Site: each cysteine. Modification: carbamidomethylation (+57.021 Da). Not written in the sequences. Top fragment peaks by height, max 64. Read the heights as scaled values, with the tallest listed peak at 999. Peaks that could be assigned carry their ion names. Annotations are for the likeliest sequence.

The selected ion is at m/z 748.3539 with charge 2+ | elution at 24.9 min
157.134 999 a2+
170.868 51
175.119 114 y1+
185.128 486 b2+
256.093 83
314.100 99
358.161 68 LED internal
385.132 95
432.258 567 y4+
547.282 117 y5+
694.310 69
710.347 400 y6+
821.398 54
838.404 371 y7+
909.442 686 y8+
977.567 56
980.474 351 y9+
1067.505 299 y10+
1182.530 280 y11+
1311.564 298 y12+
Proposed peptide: ALEDSAAQYDGTVR
Confidence in the match: very strong
Elemental formula: C62H98N18O25
Theoretical neutral mass: 1494.6951 Da
Matched intensity: 91%
Bonds covered: 10 of 13
Neutral mass: 1494.693 Da

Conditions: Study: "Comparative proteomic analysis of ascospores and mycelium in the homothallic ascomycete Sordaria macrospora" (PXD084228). The sample material stems from Sordaria macrospora. Mycelium (liquid SWG, 4 days) or ascospores (solid SWG, 9-12 days) ground in liquid nitrogen, lysed; 12% SDS-PAGE lanes cut into 6 slices, in-gel digestion, C18 STAGE tips; nanoLC C18 on Q Exactive HF, data-dependent top-10 HCD. Experimental condition: genotype: wild type; medium: SWG medium. The protease here was trypsin. MS instrument: Q Exactive HF | fragmentation: HCD.